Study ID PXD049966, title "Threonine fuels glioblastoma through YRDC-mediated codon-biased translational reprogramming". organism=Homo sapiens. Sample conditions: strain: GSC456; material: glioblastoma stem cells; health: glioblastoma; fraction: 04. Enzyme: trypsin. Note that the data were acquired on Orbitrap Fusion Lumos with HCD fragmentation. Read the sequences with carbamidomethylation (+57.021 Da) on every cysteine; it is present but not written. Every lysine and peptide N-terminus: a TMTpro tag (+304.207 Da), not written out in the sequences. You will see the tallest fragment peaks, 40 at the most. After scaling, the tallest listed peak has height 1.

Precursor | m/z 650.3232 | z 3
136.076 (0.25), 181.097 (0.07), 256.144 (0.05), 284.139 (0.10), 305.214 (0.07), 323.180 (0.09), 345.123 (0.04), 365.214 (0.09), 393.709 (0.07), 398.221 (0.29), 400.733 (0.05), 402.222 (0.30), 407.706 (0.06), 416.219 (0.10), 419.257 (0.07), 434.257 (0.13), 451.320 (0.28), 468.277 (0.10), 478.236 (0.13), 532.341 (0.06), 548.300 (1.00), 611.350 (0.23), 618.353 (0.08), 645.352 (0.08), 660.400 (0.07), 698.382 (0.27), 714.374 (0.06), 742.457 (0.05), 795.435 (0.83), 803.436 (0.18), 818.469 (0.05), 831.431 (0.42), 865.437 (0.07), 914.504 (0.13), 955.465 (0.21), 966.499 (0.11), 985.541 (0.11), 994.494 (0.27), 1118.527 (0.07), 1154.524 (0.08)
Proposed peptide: ENPWYCPSCK
Confidence: 99%
Calculated mass: 1947.9468 Da; Error: +0.5 ppm; Explained intensity: 75%; Cleavages seen: 9 of 9; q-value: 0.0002; Organism: Homo sapiens; Observed mass: 1947.948 Da; Order not fixed by the main ion series: none
Peak identities:
136.08	imm. Y
256.14	int PW-CO
284.14	int PW
305.21	intact tag
345.12	int CPS
398.22	y4²⁺
434.26	b1
451.32	y1
478.24	y5²⁺
548.30	b2
611.35	y2
645.35	b3
698.38	y3
795.44	y4
803.44	a4
831.43	b4
955.47	y5
966.50	a5
994.49	b5
1118.53	y6
1154.52	b6